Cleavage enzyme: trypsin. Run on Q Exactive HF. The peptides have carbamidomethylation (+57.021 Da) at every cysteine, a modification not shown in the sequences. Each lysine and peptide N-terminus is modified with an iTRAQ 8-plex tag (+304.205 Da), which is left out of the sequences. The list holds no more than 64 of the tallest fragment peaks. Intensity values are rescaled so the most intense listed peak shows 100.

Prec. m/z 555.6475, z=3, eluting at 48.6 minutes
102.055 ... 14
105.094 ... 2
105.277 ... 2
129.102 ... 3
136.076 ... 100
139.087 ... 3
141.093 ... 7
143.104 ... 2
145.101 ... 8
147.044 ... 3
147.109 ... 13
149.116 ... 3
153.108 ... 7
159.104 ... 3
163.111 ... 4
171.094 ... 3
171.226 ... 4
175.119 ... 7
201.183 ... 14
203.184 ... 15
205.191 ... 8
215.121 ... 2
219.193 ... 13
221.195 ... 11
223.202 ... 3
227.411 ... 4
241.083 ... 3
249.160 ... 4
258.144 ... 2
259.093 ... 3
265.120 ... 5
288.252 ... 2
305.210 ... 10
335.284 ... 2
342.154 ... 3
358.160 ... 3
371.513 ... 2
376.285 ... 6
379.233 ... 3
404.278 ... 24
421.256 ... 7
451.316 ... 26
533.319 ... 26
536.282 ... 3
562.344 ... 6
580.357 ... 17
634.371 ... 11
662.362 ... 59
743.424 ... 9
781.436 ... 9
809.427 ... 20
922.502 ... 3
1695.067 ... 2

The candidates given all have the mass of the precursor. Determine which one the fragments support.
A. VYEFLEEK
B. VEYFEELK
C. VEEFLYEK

Option: C; peptide: VEEFLYEK.

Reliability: 99%
Fragment assignments:
imm(E)	102.055
imm(Y)	136.076
internal EE-H2O	241.083
internal EE	259.093
cleaved tag	305.210
a1	376.285
b1	404.278
y1	451.316
b2	533.319
y2-H2O	562.344
y2	580.357
a3	634.371
b3	662.362
y3	743.424
a4	781.436
b4	809.427